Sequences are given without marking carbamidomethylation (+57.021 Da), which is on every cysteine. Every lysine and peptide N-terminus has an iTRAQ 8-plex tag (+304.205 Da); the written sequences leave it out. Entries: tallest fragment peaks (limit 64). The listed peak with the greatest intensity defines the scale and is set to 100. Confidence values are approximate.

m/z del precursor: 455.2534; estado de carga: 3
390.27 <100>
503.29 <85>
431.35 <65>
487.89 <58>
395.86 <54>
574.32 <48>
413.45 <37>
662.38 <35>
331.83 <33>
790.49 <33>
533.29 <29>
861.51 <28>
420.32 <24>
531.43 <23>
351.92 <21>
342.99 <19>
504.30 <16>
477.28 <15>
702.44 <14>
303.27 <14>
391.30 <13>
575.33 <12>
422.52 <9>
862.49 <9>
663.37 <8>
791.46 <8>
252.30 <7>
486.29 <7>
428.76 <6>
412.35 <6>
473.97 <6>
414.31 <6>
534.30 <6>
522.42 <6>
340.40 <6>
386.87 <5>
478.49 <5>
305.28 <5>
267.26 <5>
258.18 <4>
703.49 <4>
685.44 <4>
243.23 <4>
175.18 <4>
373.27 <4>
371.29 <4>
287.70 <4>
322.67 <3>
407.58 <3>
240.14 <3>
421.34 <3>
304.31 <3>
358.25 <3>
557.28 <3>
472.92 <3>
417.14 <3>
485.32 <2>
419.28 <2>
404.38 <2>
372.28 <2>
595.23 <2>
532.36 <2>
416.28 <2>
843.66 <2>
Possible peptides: {"DLEQAISQR": "99%"}
PTMs: only the fixed ones | Molecular formula: C50[13C]7H98N17[15N]O20 | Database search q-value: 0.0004 | Observed mass: 1362.738 Da | Order taken from the database: none
Peak labels:
175.18: y1
252.30: y4 2+
287.70: y5 2+
303.27: y2
331.83: b3 2+
351.92: y6 2+
373.27: y3-NH3
390.27: y3
391.30: y3 M+1
395.86: b4 2+
420.32: b1
421.34: b1 M+1
422.52: b5-H2O 2+
431.35: b5 2+
472.92: y8 2+
485.32: y4-H2O
486.29: y4-NH3
487.89: b6 2+
503.29: y4
504.30: y4 M+1
531.43: b7 2+
533.29: b2
534.30: b2 M+1
574.32: y5
575.33: y5 M+1
662.38: b3
663.37: b3 M+1
685.44: y6-NH3
702.44: y6
703.49: y6 M+1
790.49: b4
791.46: b4 M+1
861.51: b5
862.49: b5 M+1

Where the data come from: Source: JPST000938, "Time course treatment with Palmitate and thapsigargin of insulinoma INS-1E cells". The analysed material came from Rattus rattus. Digestion was done with trypsin. Measured on LTQ Orbitrap Velos (CID). MS2 resolution: low (0.5 m/z tolerance).